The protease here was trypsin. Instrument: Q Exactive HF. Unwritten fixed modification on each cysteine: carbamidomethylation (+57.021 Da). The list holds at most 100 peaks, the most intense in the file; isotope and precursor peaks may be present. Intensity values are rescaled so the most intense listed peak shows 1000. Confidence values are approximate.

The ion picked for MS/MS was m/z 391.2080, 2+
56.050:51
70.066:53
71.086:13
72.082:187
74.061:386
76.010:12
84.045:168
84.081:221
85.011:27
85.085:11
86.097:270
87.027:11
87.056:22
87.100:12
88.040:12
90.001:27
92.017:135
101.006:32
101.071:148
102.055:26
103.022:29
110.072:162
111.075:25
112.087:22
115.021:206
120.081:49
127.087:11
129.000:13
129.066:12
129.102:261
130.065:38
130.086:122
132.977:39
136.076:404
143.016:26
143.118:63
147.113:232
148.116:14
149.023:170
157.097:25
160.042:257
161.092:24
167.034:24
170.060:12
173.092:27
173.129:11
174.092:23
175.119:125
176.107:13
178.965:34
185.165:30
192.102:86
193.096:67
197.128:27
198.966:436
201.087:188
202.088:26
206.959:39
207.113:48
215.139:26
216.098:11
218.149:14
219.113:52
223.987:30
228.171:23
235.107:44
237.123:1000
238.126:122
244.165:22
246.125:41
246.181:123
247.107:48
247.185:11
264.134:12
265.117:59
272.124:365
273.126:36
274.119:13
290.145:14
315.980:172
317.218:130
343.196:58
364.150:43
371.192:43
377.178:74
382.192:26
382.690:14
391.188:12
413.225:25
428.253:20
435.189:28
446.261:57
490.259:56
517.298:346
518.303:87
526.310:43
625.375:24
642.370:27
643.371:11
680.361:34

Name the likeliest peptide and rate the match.
TYAEAVK
Confidence: very high

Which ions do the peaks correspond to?
147.113 y(1), 246.181 y(2), 317.218 y(3), 446.261 y(4), 517.298 y(5), 680.361 y(6), 265.117 b(2), 129.102 y(1)-H2O, 130.086 y(1)-NH3, 228.171 y(2)-H2O, 428.253 y(4)-H2O, 247.107 b(2)-H2O, 74.061 a(1), 237.123 a(2), 272.124 internal AEA, 364.150 internal YAE, 371.192 internal AEAV, 435.189 internal YAEA, 72.082 V immonium, 84.045 E-H2O immonium, 84.081 K-NH3 immonium, 102.055 E immonium, 136.076 Y immonium, 85.085 K-NH3 immonium 13C, 148.116 y(1) 13C, 238.126 a(2) 13C, 247.185 y(2) 13C, 273.126 internal AEA 13C, 518.303 y(5) 13C

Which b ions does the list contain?
b2.

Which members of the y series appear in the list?
y1, y2, y3, y4, y5 and y6.

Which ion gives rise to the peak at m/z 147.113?
The m/z 147.113 peak is y(1), meaning the last residue (K), charge 1+.